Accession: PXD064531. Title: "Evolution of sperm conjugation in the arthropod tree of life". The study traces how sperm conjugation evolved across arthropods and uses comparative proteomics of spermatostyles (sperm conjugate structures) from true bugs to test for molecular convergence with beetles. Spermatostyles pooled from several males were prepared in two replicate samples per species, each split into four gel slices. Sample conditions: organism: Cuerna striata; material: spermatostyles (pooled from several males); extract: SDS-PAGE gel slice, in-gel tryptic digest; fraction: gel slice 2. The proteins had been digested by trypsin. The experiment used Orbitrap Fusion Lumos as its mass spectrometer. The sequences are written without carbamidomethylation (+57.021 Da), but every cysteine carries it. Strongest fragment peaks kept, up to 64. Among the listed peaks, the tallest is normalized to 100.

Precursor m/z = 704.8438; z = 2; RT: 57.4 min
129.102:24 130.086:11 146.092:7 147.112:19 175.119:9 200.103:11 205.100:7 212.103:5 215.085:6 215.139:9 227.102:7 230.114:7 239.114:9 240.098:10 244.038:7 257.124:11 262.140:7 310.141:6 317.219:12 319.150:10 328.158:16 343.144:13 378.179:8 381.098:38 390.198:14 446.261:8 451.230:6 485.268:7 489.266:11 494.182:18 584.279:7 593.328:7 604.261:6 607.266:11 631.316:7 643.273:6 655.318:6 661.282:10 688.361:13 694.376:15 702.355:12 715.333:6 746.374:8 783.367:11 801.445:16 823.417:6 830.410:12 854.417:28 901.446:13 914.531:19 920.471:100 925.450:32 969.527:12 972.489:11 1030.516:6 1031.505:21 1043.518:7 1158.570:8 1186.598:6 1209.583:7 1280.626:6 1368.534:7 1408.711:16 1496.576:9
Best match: MTQQPETFEGIK (prob. 0.99)
Modified residues: none
Formula: C61H97N15O21S
Calculated monoisotopic mass: 1407.6704 Da
Explained intensity: 35%
Bond coverage: 7 of 11
From protein: Aminopeptidase (g.27940, A0A1B6GC72)
Protein positions: 716-727
Measured neutral mass: 1407.673 Da
Order not shown by the fragments: M1-Q4, G10-I11
Fragment assignments:
| m/z | ion |
|---|---|
| 129.102 | y1-18 |
| 130.086 | y1-17 |
| 147.112 | y1 |
| 205.100 | a2 |
| 215.085 | b2-18 |
| 317.219 | y3 |
| 343.144 | b3-18 |
| 446.261 | y4 |
| 593.328 | y5 |
| 604.261 | int(PETFE) |
| 661.282 | int(PETFEG) |
| 694.376 | y6 |
| 823.417 | y7 |
| 920.471 | y8 |
| 1030.516 | y9-18 |
| 1031.505 | y9-17 |
| 1158.570 | y10-18 |